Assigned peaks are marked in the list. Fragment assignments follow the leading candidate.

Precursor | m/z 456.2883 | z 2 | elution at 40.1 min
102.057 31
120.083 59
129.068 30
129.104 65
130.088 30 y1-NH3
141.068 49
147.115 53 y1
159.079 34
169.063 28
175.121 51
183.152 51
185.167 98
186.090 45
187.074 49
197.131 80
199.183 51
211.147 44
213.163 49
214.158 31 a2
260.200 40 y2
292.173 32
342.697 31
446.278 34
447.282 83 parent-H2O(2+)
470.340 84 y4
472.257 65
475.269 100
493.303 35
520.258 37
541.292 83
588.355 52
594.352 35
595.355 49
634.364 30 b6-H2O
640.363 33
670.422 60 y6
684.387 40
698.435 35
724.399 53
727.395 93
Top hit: QIAEPIIK [0.98]
Formula: C42H74N10O12; Calculated monoisotopic mass: 910.5488 Da; Error: +14.6 ppm; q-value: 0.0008; Order taken from the database: Q1-I2, A3-E4, P5-I6

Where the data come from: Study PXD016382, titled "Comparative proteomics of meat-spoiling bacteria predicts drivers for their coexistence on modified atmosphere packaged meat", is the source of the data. Sample details: material: bacterial cells; medium: meat simulation medium; time: exponential growth phase. The protein sample was treated with trypsin for digestion. The fragmentation method was HCD, and the measurements were made on Q Exactive HF-X.